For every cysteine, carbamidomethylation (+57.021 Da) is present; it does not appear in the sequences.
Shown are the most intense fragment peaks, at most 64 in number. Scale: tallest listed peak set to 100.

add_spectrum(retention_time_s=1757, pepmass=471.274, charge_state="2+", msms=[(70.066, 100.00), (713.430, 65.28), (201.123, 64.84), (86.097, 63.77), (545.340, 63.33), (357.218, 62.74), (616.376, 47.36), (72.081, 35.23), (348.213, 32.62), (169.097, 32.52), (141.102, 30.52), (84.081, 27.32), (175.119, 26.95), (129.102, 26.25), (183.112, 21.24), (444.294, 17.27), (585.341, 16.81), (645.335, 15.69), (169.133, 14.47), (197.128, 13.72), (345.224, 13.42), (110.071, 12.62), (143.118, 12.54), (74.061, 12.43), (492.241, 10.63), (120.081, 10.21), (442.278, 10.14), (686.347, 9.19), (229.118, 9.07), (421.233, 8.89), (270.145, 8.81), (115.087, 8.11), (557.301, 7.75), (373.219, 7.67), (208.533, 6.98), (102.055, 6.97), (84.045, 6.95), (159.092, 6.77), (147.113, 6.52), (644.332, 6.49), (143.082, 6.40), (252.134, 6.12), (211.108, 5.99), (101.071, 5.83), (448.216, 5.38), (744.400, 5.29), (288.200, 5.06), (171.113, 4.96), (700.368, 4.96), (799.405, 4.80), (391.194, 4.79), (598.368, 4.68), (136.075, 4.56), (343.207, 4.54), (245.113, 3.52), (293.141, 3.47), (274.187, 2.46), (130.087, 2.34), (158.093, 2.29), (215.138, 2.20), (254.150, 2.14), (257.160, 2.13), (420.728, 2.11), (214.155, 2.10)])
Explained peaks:
* 175.119 = y1 +R
* 274.187 = y2 +V
* 345.224 = y3 +A
* 444.294 = y4 +V
* 545.340 = y5 +T
* 616.376 = y6 +A
* 713.430 = y7 +P
* 357.218 = y7²⁺
* 229.118 = b2 +EV
* 158.093 = y1-NH3
* 257.160 = y2-NH3
* 598.368 = y6-H2O
* 348.213 = y7-H2O²⁺
* 211.108 = b2-H2O
* 102.055 = a1
* 201.123 = a2
* 141.102 = int PA-CO
* 143.118 = int VA-CO
* 169.097 = int PA
* 169.133 = int VP-CO
* 171.113 = int VA
* 197.128 = int VP
* 252.134 = int PAT-H2O
* 270.145 = int PAT
* 70.066 = imm(P)
* 72.081 = imm(V)
* 74.061 = imm(T)
* 84.045 = imm(E-H2O)
Likeliest peptide: EVPATVAVR, 99%
Modifications: none | Calculated monoisotopic mass: 940.5342 Da | Backbone bonds with an ion: 7 of 8 | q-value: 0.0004 | Protein: Subtilisin-like serine protease (RAM_06900, A0A9R0NSL5) | Species: Amycolatopsis mediterranei | Observed mass: 940.533 Da | Order not fixed by the main ion series: E1-V2

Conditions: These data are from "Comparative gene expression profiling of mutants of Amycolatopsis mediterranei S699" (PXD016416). The sample was prepared from Amycolatopsis mediterranei S699. Sample conditions: material: cells. Cleaved with trypsin. Data acquired on Q Exactive.